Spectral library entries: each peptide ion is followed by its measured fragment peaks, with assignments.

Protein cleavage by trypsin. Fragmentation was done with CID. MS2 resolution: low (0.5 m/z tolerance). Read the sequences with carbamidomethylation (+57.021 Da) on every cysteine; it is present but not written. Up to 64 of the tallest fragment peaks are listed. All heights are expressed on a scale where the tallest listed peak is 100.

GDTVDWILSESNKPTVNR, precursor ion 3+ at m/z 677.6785
[283.21, 2.4],
[298.23, 3.1],
[327.30, 2.8],
[355.27, 3.6],
[432.30, 2.5],
[433.32, 1.9],
[458.44, 5.2],
[470.29, 4.7] "b5-H2O",
[471.29, 2.1],
[485.34, 4.8],
[488.25, 2.0] "b5",
[489.43, 2.1] "y4",
[498.30, 2.6],
[513.60, 1.9],
[515.38, 2.9],
[522.91, 5.1] "y9++",
[545.39, 3.4],
[546.31, 3.0],
[548.50, 2.2],
[586.38, 17.8] "y5",
[587.38, 5.6] "y5 isotope",
[593.53, 2.8],
[596.48, 2.1],
[597.38, 2.1],
[600.95, 5.3],
[602.33, 2.4],
[692.40, 5.9],
[693.45, 5.8],
[714.52, 3.1],
[723.29, 2.3],
[736.84, 1.9],
[749.59, 3.1],
[757.57, 2.6],
[764.27, 2.4],
[769.34, 2.8] "b7-H2O",
[772.43, 22.6],
[773.07, 24.3],
[787.34, 2.9] "b7",
[806.63, 2.4],
[811.70, 2.0],
[821.24, 6.9],
[822.25, 2.1],
[830.22, 100.0] "y14++",
[831.06, 15.8],
[832.19, 1.9],
[855.46, 8.4],
[856.49, 14.6],
[857.49, 4.6],
[879.80, 20.1] "y15++",
[880.56, 2.9],
[882.40, 2.1] "b8-H2O",
[886.36, 3.4],
[887.41, 2.4],
[900.70, 3.1],
[915.40, 1.9] "y8",
[930.31, 9.9] "y16++",
[969.51, 3.8],
[992.57, 3.0],
[1025.57, 2.1],
[1026.57, 6.2],
[1027.61, 2.4],
[1072.55, 4.6],
[1073.69, 2.0],
[1155.63, 2.6]
P(correct): 99%

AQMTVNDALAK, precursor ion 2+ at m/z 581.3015
[183.11, 7.2] "b2-NH3",
[200.10, 18.4] "b2",
[243.22, 3.2],
[312.26, 4.5],
[314.26, 7.6],
[331.29, 11.3] "y3 or b3",
[372.31, 3.5],
[388.33, 12.5],
[389.32, 8.1],
[397.27, 3.3],
[402.38, 7.0] "y4",
[403.28, 3.5],
[414.24, 4.5] "b4-H2O",
[415.18, 3.1],
[432.24, 6.7] "b4",
[441.27, 6.3],
[442.30, 3.7],
[443.33, 3.8],
[450.32, 3.2],
[487.34, 3.1],
[490.31, 4.4],
[494.34, 4.3],
[495.34, 3.2],
[496.27, 5.8],
[498.45, 3.2],
[499.34, 13.2] "y5-H2O",
[500.27, 8.5],
[501.35, 4.5],
[505.71, 6.9],
[614.34, 7.2] "y6-NH3",
[615.33, 4.2],
[625.33, 5.1],
[626.32, 8.7],
[629.41, 6.7],
[630.44, 10.5],
[631.40, 40.6] "y6",
[632.39, 10.4] "y6 isotope",
[676.47, 4.2],
[685.50, 9.0],
[686.46, 3.1],
[688.63, 3.1],
[700.36, 7.0],
[701.41, 12.8],
[702.52, 5.8],
[726.40, 10.6],
[730.46, 29.0] "y7",
[731.50, 7.0] "y7 isotope",
[746.66, 18.4],
[747.48, 3.2],
[756.53, 7.2],
[757.70, 6.1],
[781.57, 3.9],
[790.13, 16.6],
[795.22, 3.7],
[813.43, 3.5],
[814.49, 3.1],
[830.59, 8.5],
[831.51, 56.3] "y8",
[832.51, 17.7] "y8 isotope",
[944.55, 16.2] "b9 or y9-H2O",
[945.49, 8.2],
[950.40, 7.8],
[962.52, 100.0] "y9",
[963.54, 32.1] "y9 isotope"
P(correct): 99%

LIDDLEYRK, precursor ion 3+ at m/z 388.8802
[199.18, 7.8],
[200.18, 1.0],
[227.22, 3.6] "b2",
[308.06, 19.2],
[308.84, 1.4],
[412.57, 3.9] "y6++",
[457.33, 1.6] "b4",
[461.43, 8.3],
[466.33, 2.5] "y3",
[469.92, 100.0] "y7++",
[470.76, 6.0],
[526.44, 35.2] "y8++",
[527.35, 2.6]
P(correct): 99%